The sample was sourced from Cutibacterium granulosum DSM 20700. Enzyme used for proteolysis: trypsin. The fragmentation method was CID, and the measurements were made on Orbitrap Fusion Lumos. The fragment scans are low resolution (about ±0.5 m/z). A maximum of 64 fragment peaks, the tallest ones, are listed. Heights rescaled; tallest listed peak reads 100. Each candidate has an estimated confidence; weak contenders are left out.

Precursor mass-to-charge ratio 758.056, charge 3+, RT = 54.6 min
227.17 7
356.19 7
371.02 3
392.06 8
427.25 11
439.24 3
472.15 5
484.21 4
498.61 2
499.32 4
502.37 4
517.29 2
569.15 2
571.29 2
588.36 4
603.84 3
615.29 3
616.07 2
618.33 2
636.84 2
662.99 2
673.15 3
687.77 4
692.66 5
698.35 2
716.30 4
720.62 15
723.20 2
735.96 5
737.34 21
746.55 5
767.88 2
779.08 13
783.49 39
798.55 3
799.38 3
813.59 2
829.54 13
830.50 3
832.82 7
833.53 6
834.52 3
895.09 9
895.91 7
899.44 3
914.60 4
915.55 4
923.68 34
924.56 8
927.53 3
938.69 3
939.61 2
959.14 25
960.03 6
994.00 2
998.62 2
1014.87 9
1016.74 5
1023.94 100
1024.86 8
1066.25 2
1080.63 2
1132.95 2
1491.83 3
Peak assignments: b2 at 227.17, b3 at 356.19, b4 at 427.25, b5 at 484.21, y4-H2O at 499.32, y4 at 517.29, b6 at 615.29, b7-H2O at 698.35, b7 at 716.30, y19+++ at 720.62, y13++ at 779.08, y14++ at 829.54, y15++ at 895.09, y16++ at 923.68, y17++ at 959.14, y18-H2O++ or y18-NH3++ at 1014.87, y18++ at 1023.94
Interpretation: IIEAGMTPIIC(cam)C(cam)GEPLDVRK (0.90)
Modified residues: carbamidomethylation on C11 and carbamidomethylation on C12; Matched intensity: 54%; Protein: Triosephosphate isomerase (tpiA, U1GGV1); Protein positions: 123-142; Observed mass: 2271.146 Da; Order not fixed by the main ion series: P8-L16, D17-K20